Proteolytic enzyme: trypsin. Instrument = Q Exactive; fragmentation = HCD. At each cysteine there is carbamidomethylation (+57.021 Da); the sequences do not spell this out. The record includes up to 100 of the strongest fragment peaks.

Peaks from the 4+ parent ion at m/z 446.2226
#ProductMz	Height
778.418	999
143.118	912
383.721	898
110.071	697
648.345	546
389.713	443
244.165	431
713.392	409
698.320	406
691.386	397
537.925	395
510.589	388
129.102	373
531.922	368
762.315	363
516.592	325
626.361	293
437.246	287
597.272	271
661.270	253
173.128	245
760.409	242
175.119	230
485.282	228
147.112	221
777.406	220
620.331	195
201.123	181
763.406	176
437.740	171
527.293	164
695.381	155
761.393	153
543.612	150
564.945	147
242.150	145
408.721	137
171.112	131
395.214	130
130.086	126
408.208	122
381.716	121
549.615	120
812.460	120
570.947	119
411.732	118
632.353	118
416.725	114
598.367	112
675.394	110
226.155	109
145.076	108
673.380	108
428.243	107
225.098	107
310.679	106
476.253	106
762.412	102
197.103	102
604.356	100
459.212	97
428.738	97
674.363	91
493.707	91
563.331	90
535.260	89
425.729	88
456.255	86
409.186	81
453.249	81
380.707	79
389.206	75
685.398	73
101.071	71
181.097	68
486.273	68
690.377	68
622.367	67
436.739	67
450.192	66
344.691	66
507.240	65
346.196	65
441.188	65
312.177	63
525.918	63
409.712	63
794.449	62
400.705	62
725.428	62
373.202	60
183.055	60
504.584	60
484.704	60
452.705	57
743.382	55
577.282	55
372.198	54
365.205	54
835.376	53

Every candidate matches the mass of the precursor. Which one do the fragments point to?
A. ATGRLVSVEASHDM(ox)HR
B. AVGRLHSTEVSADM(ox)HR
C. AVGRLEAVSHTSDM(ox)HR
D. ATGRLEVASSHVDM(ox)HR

(C)

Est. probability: 99%
Peak annotations: 175.12 is y1, 312.18 is y2, 459.21 is y3, 661.27 is y5, 762.32 is y6, 450.19 is y7++, 493.71 is y8++, 537.93 is y14+++, 570.95 is y15+++, 171.11 is b2, 626.36 is b6, 395.21 is y3-CH4SO, 597.27 is y5-CH4SO, 698.32 is y6-CH4SO, 835.38 is y7-CH4SO, 441.19 is y7-H2O++, 484.70 is y8-H2O++, 143.12 is a2, 598.37 is a6, 456.26 is int GRLE, 110.07 is immonium H